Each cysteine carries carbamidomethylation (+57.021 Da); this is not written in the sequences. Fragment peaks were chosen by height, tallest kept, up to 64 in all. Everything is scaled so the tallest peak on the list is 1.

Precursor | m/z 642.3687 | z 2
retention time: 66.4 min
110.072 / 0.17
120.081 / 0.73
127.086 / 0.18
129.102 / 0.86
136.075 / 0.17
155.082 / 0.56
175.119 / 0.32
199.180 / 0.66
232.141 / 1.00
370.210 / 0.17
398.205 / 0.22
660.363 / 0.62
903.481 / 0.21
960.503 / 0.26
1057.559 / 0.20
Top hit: LIPGSGVITVN(deam)GR (confidence 98%)
Modified residues: deamidation on N11 | Elemental formula: C56H98N16O18 | Calculated mass: 1282.7245 Da | Mass error: -1.3 ppm | Share of listed intensity explained: 63% | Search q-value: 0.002 | Order not fixed by the main ion series: S5-V7, I8-N11
Peak identities:
175.119,y1
232.141,y2
660.363,y6
903.481,y9
960.503,y10
1057.559,y11
199.180,a2
127.086,PG-CO internal
155.082,PG internal

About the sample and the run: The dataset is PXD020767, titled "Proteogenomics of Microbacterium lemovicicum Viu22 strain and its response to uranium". This sample is of Microbacterium sp. LEw-1055 origin. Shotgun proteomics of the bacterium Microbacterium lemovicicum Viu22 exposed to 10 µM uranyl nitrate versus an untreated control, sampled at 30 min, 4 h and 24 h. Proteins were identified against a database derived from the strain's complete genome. Sample conditions: strain: Viu22. The proteins were cleaved with trypsin. Spectra were acquired on Q Exactive HF.